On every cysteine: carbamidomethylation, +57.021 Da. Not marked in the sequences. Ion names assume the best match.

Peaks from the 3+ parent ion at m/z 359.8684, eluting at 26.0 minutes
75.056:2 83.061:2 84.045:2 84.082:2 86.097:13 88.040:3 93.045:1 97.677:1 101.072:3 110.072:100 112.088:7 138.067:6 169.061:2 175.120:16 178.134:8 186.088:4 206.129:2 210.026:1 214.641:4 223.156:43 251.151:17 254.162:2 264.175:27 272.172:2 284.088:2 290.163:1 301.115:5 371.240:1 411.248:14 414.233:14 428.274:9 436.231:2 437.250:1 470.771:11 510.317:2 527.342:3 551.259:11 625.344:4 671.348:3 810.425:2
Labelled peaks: 175.120 [y1] | 428.274 [y3] | 214.641 [y3++] | 527.342 [y4] | 264.175 [y4++] | 414.233 [y7++] | 470.771 [y8++] | 251.151 [b2] | 436.231 [b4] | 551.259 [b5] | 411.248 [y3-NH3] | 206.129 [y3-NH3++] | 510.317 [y4-NH3] | 625.344 [y5-NH3] | 810.425 [y7-NH3] | 290.163 [b3-H2O] | 223.156 [a2] | 186.088 [internal GQ] | 254.162 [internal PR] | 301.115 [internal GQD] | 84.045 [imm(Q-NH3)] | 86.097 [imm(L/I)] | 88.040 [imm(D)] | 101.072 [imm(Q)] | 110.072 [imm(H)] | 112.088 [imm(R-NH3)]
Peptide call: HIGQDVPRR (99%)
Mods: none | Molecular formula: C45H76N18O13 | Error: -0.5 ppm | Matched intensity: 90% | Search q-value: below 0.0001 | From protein: Uncharacterized protein (LtaPh_0704600, A0A640K9I7) | Precursor neutral mass: 1076.583 Da | Order not fixed by the main ion series: G3-Q4, P7-R8

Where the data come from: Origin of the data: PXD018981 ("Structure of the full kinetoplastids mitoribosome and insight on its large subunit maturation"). Organisms in this study: Leishmania tarentolae and Trypanosoma cruzi cruzi. Digest: trypsin. Acquisition details: instrument Q Exactive, fragmentation HCD.